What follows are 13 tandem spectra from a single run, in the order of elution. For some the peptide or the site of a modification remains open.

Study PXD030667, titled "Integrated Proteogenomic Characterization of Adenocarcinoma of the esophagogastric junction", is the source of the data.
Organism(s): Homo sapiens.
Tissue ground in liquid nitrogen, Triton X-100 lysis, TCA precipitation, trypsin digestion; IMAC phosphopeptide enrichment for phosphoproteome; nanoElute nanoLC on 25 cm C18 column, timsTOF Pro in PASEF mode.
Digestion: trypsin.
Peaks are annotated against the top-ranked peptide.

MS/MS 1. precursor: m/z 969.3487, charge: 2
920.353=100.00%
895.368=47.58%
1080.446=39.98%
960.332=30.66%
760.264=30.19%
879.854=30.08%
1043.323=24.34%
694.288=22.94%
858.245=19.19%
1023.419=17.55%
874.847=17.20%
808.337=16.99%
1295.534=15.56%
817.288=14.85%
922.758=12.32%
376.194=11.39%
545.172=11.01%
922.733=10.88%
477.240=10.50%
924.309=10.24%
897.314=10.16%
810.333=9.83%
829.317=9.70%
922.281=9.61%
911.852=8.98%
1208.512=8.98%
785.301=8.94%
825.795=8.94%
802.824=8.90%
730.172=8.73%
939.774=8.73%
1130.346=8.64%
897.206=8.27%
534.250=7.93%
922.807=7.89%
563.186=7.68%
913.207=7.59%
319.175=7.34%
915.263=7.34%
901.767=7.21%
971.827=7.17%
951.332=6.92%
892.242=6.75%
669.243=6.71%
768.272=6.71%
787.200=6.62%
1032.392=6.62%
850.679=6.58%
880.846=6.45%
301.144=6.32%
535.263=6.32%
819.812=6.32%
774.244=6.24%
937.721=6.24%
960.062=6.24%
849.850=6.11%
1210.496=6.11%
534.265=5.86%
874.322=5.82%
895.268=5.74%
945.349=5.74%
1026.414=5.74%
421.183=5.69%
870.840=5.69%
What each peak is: 319.175 [y3], 376.194 [y4], 477.240 [y5], 534.265 [y6], 694.288 [y7], 808.337 [y8], 895.368 [y9], 1023.419 [y11], 1080.446 [y12], 1208.512 [y14], 1295.534 [y15], 785.301 [y18 2+], 897.314 [y20 2+], 730.172 [b8], 787.200 [b9], 858.245 [b10], 915.263 [b11], 1043.323 [b13], 1130.346 [b14], 819.812 [y19-H3PO4 2+], 545.172 [b7-H3PO4], 760.264 [b10-H3PO4], 817.288 [b11-H3PO4], 874.322 [b12-H3PO4], 945.349 [b13-H3PO4], 1032.392 [b14-H3PO4], 920.353 [parent-H3PO4 2+], 960.332 [parent-H2O 2+]
Proposed peptide: SGGS[+79.9663]GGC[+57.0215]SGAGGASNC[+57.0215]GTGSGR
How sure: 55%
Other contenders: SGGSGGC[+57.0215]S[+79.9663]GAGGASNC[+57.0215]GTGSGR, 30%; S[+79.9663]GGSGGC[+57.0215]SGAGGASNC[+57.0215]GTGSGR, 15%

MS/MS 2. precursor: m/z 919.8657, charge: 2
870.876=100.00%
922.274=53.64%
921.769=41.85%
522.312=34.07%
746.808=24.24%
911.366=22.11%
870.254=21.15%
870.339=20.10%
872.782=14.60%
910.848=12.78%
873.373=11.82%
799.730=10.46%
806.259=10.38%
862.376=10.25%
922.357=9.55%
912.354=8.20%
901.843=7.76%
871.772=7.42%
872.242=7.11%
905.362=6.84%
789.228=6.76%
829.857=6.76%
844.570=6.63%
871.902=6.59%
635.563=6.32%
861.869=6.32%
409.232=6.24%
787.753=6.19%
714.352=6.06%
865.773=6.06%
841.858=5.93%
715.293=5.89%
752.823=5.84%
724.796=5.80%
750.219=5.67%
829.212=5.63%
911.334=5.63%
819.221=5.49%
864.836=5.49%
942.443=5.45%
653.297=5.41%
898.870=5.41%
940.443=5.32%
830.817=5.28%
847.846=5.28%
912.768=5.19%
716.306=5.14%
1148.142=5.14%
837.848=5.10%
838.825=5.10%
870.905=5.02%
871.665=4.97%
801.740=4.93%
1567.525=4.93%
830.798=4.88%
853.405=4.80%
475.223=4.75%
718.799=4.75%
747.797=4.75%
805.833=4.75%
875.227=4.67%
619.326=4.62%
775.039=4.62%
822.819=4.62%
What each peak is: 409.232 [y3], 522.312 [y4], 853.405 [y7], 940.443 [y8], 746.808 [y13 2+], 847.846 [y15 2+], 619.326 [y5-H2O], 838.825 [y15-H2O 2+], 715.293 [b15-H3PO4 2+], 870.876 [parent-H3PO4 2+], 910.848 [parent-H2O 2+], 911.366 [parent-NH3 2+]
Proposed peptide: GSSDGRGS[+79.9663]DSESDLPHR
How sure: 85%
Other contenders: none in contention
Elemental formula: C67H108N25O34P

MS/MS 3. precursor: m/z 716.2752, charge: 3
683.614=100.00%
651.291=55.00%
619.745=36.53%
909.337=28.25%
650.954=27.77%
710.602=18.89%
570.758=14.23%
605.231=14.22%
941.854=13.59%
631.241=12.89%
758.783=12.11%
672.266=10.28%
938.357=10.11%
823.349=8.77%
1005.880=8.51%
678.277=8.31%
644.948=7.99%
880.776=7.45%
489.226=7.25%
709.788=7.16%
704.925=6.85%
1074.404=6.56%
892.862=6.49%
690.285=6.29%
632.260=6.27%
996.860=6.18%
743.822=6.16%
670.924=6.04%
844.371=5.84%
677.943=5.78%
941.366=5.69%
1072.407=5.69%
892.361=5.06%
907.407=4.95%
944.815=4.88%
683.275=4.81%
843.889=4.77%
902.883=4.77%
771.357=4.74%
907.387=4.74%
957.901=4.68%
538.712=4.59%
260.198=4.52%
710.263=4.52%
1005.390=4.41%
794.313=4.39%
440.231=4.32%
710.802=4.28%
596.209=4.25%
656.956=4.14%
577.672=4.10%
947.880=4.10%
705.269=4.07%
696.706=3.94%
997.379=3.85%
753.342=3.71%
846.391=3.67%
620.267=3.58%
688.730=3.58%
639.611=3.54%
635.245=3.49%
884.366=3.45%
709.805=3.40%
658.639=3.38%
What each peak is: 260.198 [y2], 771.357 [y6], 938.357 [y7], 619.745 [y9 2+], 758.783 [y11 2+], 941.366 [y14 2+], 1005.390 [y15 2+], 631.241 [b5], 794.313 [b6], 909.337 [b7], 1072.407 [b8], 605.231 [b9 2+], 688.730 [b10 2+], 753.342 [y6-H2O], 489.226 [y8-H3PO4 2+], 570.758 [y9-H3PO4 2+], 709.805 [y11-H3PO4 2+], 892.361 [y14-H3PO4 2+], 996.860 [y15-NH3 2+], 683.614 [parent-H3PO4 3+], 710.263 [parent-H2O 3+], 710.602 [parent-NH3 3+], 892.862 [y14-H3PO4 2+ isotope]
Proposed peptide: HQYSDYDYHS[+79.9663]SS[+79.9663]EKLK
How sure: 45%
Other contenders: HQYSDYDYHS[+79.9663]S[+79.9663]SEKLK, 35%; HQYSDYDYHSS[+79.9663]S[+79.9663]EKLK, 15%

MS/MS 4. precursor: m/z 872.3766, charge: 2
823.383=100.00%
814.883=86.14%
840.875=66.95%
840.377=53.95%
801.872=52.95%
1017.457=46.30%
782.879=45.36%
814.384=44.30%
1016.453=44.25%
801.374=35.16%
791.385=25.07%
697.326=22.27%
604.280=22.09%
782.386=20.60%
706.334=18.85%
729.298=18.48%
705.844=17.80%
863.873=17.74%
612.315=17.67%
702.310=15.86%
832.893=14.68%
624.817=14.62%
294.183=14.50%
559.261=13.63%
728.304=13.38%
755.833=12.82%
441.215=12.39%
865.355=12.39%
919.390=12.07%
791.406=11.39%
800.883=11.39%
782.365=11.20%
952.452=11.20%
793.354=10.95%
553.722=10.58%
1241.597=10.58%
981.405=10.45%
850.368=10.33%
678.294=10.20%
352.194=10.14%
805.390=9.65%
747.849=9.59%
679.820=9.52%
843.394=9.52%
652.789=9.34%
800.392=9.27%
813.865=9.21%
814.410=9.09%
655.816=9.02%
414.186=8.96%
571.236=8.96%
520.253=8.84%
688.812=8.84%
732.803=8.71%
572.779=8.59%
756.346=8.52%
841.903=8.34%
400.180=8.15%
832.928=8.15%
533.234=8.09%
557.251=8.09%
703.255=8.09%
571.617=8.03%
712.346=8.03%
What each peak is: 294.183 [y2], 441.215 [y3], 604.280 [y4], 919.390 [y7], 1016.453 [y8], 572.779 [y9 2+], 1241.597 [y10], 728.304 [b6], 952.452 [y8-CH4SO], 655.816 [y11-H3PO4 2+], 706.334 [y12-H3PO4 2+], 823.383 [parent-H3PO4 2+], 840.377 [parent-CH4SO 2+], 863.873 [parent-NH3 2+], 840.875 [parent-CH4SO 2+ isotope], 1017.457 [y8 isotope]
Proposed peptide: YATS[+79.9663]PKPNNSYM[+15.9949]FK
How sure: 90%
Other contenders: YAT[+79.9663]SPKPNNSYM[+15.9949]FK, 5%
Elemental formula: C75H111N18O26PS

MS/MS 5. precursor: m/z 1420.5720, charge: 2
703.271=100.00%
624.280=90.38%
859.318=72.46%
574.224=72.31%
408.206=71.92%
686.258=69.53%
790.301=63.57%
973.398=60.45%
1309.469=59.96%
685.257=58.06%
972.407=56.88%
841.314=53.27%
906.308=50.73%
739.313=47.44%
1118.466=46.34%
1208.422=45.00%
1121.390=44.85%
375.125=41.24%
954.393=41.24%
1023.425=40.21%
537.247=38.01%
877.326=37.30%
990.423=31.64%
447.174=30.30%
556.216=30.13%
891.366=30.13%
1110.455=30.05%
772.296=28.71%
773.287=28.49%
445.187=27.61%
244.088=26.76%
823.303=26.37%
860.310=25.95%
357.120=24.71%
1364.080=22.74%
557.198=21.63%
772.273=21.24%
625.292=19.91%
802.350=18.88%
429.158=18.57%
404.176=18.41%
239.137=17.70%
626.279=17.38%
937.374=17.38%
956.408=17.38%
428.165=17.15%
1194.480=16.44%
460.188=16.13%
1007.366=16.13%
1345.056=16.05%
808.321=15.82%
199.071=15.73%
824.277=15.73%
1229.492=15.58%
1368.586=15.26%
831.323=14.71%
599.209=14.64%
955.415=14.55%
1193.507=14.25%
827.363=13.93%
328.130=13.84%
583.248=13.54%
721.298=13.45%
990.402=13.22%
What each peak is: 408.206 [y4], 537.247 [y5], 624.280 [y6], 739.313 [y7], 906.308 [y8], 1007.366 [y9], 1121.390 [y10], 1208.422 [y11], 1309.469 [y12], 244.088 [b2], 375.125 [b3], 574.224 [b5], 703.271 [b6], 790.301 [b7], 877.326 [b8], 990.423 [b9], 1118.466 [b10], 721.298 [y7-H2O], 808.321 [y8-H3PO4], 1023.425 [y10-H3PO4], 1110.455 [y11-H3PO4], 357.120 [b3-H2O], 428.165 [b4-H2O], 556.216 [b5-H2O], 557.198 [b5-NH3], 685.257 [b6-H2O], 772.296 [b7-H2O], 773.287 [b7-NH3], 859.318 [b8-H2O], 860.310 [b8-NH3], 972.407 [b9-H2O], 973.398 [b9-NH3], 1229.492 [b11-H2O], 404.176 [int(TSNT)], 445.187 [int(NMAQ)]
Proposed peptide: ENMAQESSIQEQGVTSNTS[+79.9663]DSESSSK
How sure: 90%
Other contenders: none in contention
Elemental formula: C106H175N32O55PS

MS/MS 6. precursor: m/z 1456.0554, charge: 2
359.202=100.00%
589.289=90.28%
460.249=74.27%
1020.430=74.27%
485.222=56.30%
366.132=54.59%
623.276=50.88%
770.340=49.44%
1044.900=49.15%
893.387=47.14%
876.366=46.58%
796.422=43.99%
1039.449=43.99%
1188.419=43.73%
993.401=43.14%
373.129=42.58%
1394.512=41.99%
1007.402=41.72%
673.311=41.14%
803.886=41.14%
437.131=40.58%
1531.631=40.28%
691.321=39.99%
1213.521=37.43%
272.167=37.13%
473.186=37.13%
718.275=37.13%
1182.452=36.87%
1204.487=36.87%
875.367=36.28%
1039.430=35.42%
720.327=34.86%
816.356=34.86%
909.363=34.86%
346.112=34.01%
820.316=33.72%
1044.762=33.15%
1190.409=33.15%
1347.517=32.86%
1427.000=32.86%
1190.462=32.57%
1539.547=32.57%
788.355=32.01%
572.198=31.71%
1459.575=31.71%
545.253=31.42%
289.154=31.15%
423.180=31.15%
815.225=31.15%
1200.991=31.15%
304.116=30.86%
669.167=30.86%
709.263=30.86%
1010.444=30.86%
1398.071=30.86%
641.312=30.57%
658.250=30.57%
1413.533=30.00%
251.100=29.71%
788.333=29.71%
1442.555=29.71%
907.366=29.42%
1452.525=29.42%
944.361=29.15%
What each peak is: 272.167 [y2], 359.202 [y3], 460.249 [y4], 589.289 [y5], 993.401 [y9], 1459.575 [y13], 1452.525 [b14], 1539.547 [b15], 1442.555 [y13-NH3], 485.222 [b5-H3PO4], 673.311 [b7-H3PO4], 788.333 [b8-H3PO4], 875.367 [b9-H3PO4]
Proposed peptide: S[+79.9663]ISQSSTDSYSSAASYTDSSDDETSPR
How sure: 20%
Other contenders: SISQSSTDSYS[+79.9663]SAASYTDSSDDETSPR, 15%; SISQSSTDSYSS[+79.9663]AASYTDSSDDETSPR, 10%; SISQSSTDSYSSAASY[+79.9663]TDSSDDETSPR, 10%

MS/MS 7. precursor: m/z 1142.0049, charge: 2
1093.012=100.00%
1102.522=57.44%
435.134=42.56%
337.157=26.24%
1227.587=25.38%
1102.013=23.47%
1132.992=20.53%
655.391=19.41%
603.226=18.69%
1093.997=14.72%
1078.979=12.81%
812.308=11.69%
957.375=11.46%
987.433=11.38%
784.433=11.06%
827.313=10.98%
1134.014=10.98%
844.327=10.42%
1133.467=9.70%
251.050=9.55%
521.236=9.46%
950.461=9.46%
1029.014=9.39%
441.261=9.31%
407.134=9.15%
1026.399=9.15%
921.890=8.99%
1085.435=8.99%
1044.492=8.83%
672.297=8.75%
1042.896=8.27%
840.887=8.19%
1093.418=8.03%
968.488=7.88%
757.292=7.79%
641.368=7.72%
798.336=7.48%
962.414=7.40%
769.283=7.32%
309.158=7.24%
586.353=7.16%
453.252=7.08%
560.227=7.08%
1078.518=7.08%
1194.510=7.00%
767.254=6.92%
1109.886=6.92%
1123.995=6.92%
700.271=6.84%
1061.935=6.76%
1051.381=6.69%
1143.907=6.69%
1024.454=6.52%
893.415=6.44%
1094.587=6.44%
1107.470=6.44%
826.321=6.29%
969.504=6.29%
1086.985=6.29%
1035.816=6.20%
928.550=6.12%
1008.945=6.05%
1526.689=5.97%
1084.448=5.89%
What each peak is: 655.391 [y7], 784.433 [y8], 969.504 [y11], 1227.587 [y13], 1526.689 [y16], 840.887 [y18 2+], 435.134 [b3], 603.226 [b5], 700.271 [b6], 757.292 [b7], 844.327 [b8], 337.157 [b3-H3PO4], 826.321 [b8-H2O], 827.313 [b8-NH3], 407.134 [a3], 1093.012 [parent-H3PO4 2+], 1132.992 [parent-H2O 2+], 1133.467 [parent-NH3 2+]
Proposed peptide: [-17.0265]-QRS[+79.9663]PAPGSPDEEGGAEAPAAGIR
How sure: 90%
Other contenders: none in contention
Elemental formula: C91H144N29O38P

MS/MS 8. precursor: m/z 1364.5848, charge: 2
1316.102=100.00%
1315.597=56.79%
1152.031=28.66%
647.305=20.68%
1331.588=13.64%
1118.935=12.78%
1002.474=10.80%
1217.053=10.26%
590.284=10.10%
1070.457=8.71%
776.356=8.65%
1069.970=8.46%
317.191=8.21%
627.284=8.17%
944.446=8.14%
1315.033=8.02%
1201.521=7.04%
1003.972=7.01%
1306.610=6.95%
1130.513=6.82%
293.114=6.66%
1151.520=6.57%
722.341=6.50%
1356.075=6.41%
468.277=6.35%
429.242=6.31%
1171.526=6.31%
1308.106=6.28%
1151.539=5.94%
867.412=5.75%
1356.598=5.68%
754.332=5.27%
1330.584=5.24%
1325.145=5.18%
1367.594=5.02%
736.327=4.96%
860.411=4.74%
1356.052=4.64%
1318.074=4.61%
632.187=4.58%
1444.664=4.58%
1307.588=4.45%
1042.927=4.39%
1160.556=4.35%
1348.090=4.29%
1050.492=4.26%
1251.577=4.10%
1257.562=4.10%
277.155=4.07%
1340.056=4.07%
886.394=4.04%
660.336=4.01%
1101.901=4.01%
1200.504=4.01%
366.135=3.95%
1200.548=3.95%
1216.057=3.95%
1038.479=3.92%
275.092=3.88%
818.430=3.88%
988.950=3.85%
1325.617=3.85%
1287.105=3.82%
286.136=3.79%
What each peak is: 317.191 [y3], 590.284 [y6], 647.305 [y7], 776.356 [y8], 944.446 [y10], 1130.513 [y12], 1330.584 [y14], 722.341 [y15 2+], 1200.548 [y23 2+], 754.332 [b8], 867.412 [b9], 1069.970 [b21 2+], 1038.479 [y21-H3PO4 2+], 1151.539 [y23-H3PO4 2+], 1216.057 [y24-H3PO4 2+], 1251.577 [y25-H3PO4 2+], 1287.105 [y26-H3PO4 2+], 736.327 [b8-H2O], 1050.492 [b11-H3PO4], 1315.597 [parent-H3PO4 2+], 1356.075 [parent-NH3 2+], 1316.102 [parent-H3PO4 2+ isotope]
Proposed peptide: GAAEPEAQLS[+79.9663]NHLAEEGPAEGSGEAAR
How sure: 99%
Other contenders: none in contention
Elemental formula: C108H171N34O47P

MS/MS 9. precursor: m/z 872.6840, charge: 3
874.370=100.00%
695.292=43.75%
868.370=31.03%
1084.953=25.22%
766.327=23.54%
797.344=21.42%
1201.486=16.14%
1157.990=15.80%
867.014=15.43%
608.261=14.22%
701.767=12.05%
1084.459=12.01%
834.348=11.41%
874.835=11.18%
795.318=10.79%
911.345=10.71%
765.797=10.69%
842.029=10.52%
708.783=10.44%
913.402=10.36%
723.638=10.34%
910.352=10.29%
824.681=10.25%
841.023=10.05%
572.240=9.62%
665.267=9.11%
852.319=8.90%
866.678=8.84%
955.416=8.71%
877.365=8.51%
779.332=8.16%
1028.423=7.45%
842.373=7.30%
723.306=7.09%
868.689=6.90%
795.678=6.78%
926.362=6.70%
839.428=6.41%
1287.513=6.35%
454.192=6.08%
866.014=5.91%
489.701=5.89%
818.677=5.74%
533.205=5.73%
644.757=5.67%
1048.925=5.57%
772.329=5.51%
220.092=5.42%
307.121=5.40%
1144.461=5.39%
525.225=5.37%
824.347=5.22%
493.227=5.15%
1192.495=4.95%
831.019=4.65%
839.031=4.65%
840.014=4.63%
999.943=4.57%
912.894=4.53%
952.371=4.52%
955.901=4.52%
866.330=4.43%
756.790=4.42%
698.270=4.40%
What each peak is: 493.227 [y5], 608.261 [y6], 695.292 [y7], 766.327 [y8], 913.402 [y9], 1028.423 [y10], 1287.513 [y13], 701.767 [y14 2+], 765.797 [y16 2+], 874.835 [y18 2+], 910.352 [y19 2+], 698.270 [b6], 797.344 [b7], 868.370 [b8], 955.416 [b9], 572.240 [b11 2+], 665.267 [b13 2+], 708.783 [b14 2+], 852.319 [b17 2+], 756.790 [y16-H2O 2+], 866.330 [y18-NH3 2+], 779.332 [b7-H2O], 952.371 [b19-H2O 2+], 955.901 [b20-H3PO4 2+], 840.014 [parent-H3PO4 3+], 866.678 [parent-H2O 3+], 867.014 [parent-NH3 3+]
Proposed peptide: SVS[+79.9663]KESVASMGADSGDDFASDGSSSR
How sure: 65%
Other contenders: S[+79.9663]VSKESVASMGADSGDDFASDGSSSR, 25%; SVSKES[+79.9663]VASMGADSGDDFASDGSSSR, 5%

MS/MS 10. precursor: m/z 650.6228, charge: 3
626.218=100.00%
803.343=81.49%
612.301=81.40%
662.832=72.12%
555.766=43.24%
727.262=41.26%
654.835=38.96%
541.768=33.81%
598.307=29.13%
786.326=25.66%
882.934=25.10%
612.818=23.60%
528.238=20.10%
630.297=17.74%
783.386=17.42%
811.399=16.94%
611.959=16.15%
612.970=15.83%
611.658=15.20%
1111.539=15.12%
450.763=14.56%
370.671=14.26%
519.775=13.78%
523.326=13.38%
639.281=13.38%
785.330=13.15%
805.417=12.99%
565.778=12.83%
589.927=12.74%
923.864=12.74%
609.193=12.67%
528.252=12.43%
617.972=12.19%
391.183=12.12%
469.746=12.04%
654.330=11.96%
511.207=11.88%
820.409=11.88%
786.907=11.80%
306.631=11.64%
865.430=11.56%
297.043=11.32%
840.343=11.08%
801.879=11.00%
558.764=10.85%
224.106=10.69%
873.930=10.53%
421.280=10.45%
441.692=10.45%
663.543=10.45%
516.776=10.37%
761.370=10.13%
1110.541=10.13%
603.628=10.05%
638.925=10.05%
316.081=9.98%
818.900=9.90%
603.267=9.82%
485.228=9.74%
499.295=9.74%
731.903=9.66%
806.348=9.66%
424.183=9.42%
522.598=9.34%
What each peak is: 626.218 [y6], 727.262 [y7], 840.343 [y8], 803.343 [b8], 1110.541 [b11], 555.766 [b11 2+], 612.301 [b12 2+], 662.832 [b13 2+], 783.386 [b16 2+], 818.900 [b17 2+], 882.934 [b18 2+], 297.043 [y2-NH3], 528.238 [y6-H3PO4], 609.193 [y6-NH3], 785.330 [b8-H2O], 441.692 [b9-H2O 2+], 873.930 [b18-H2O 2+], 617.972 [parent-H3PO4 3+], 421.280 [int(PPLI)]
Proposed peptide: SGHHPGETPPLITPGSAQS[+79.9663]
How sure: 90%
Other contenders: none in contention
Elemental formula: C80H125N24O31P

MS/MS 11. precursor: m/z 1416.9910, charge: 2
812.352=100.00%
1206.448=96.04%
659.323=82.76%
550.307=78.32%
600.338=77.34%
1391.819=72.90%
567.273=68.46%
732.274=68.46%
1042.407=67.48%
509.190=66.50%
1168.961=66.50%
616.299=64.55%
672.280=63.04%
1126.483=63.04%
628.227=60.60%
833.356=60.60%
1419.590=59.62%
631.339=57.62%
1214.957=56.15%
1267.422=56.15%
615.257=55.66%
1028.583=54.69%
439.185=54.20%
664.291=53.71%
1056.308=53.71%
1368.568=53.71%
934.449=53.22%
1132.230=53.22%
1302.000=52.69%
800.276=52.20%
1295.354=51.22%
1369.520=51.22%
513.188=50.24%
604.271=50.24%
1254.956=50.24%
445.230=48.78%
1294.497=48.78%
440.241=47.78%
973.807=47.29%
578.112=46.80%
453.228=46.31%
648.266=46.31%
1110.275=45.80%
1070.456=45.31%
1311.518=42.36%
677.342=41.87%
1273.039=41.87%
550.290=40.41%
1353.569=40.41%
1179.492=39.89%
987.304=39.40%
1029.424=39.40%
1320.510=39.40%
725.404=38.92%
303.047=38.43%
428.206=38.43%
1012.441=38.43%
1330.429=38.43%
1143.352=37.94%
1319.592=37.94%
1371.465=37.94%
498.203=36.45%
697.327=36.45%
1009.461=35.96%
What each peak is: 550.307 [y4], 697.327 [y5], 812.352 [y6], 1012.441 [y8], 1126.483 [y10], 428.206 [b4], 1179.492 [y11-H2O]
Proposed peptide: VQEAQDSDS[+79.9663]DS[+79.9663]EGGAAGGEADM[+15.9949]DFLR
How sure: 25%
Other contenders: VQEAQDS[+79.9663]DSDS[+79.9663]EGGAAGGEADM[+15.9949]DFLR, 25%; VQEAQDS[+79.9663]DS[+79.9663]DSEGGAAGGEADM[+15.9949]DFLR, 10%

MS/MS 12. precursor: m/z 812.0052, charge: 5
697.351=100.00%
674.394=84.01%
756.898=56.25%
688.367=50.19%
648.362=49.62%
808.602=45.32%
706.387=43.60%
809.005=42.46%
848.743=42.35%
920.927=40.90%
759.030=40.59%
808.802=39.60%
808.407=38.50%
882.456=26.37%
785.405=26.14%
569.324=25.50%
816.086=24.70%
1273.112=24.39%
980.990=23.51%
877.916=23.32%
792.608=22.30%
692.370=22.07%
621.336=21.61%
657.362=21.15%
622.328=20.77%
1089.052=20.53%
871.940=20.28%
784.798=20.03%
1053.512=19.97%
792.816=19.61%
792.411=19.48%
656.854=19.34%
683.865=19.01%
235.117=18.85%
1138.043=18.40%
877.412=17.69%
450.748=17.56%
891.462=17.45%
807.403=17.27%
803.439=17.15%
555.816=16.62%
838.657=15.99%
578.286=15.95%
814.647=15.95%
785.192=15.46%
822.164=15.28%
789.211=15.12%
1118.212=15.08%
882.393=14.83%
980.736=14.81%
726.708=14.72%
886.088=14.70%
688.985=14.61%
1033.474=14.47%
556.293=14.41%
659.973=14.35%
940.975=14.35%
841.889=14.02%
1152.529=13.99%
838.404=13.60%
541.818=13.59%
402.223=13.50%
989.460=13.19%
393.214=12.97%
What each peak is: 674.394 [y6], 697.351 [y12 2+], 841.889 [y15 2+], 877.412 [y16 2+], 920.927 [y17 2+], 989.460 [y18 2+], 659.973 [y18 3+], 688.985 [y19 3+], 1138.043 [y21 2+], 759.030 [y21 3+], 848.743 [y24 3+], 235.117 [b2], 578.286 [b5], 706.387 [b6], 803.439 [b7], 402.223 [b7 2+], 450.748 [b8 2+], 555.816 [b10 2+], 621.336 [b11 2+], 656.854 [b12 2+], 692.370 [b13 2+], 756.898 [b14 2+], 891.462 [b17 2+], 657.362 [y6-NH3], 648.362 [y12-H3PO4 2+], 871.940 [y17-H3PO4 2+], 1089.052 [y21-H3PO4 2+], 688.367 [b6-H2O], 393.214 [b7-H2O 2+], 683.865 [b13-NH3 2+], 882.456 [b17-H2O 2+], 792.411 [parent-H3PO4 5+], 808.407 [parent-H2O 5+], 808.602 [parent-NH3 5+], 569.324 [int(PELTK)], 792.608 [parent-H3PO4 5+ isotope], 792.816 [parent-H3PO4 5+ 2nd isotope], 808.802 [parent-NH3 5+ isotope], 809.005 [parent-NH3 5+ 2nd isotope], 877.916 [y16 2+ isotope]
Proposed peptide: HPELTKPPPLMAAEPTAPLSHSASSDPADRLS[+79.9663]PFLAAR
How sure: 90%
Other contenders: none in contention
Elemental formula: C176H280N49O57PS

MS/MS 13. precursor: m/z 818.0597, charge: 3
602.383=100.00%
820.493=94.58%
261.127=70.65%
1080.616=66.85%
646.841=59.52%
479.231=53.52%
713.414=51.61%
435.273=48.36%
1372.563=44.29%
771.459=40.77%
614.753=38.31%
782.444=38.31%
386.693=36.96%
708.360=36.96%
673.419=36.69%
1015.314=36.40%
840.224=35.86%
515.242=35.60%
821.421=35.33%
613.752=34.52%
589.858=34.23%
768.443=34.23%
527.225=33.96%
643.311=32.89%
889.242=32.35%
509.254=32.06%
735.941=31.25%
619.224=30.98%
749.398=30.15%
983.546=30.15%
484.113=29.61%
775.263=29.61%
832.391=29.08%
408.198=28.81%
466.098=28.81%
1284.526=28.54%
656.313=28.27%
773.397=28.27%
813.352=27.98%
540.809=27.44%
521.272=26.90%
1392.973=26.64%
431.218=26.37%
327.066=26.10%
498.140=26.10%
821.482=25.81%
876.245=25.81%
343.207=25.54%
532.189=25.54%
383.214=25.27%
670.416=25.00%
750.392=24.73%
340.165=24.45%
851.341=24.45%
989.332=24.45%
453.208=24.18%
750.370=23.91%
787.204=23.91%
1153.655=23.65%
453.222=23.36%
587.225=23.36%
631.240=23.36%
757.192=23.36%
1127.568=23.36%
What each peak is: 602.383 [y6], 673.419 [y7], 820.493 [y8], 983.546 [y9], 1080.616 [y10], 540.809 [y10 2+], 643.311 [b7], 1372.563 [b13], 646.841 [y13-NH3 2+], 832.391 [y15-H2O 2+], 453.208 [int(YFAA)], 479.231 [int(APYF)]
Proposed peptide: IGVVGGC[+57.0215]QEY[+79.9663]TGAPYFAAISALK
How sure: 60%
Other contenders: IGVVGGC[+57.0215]QEYT[+79.9663]GAPYFAAISALK, 25%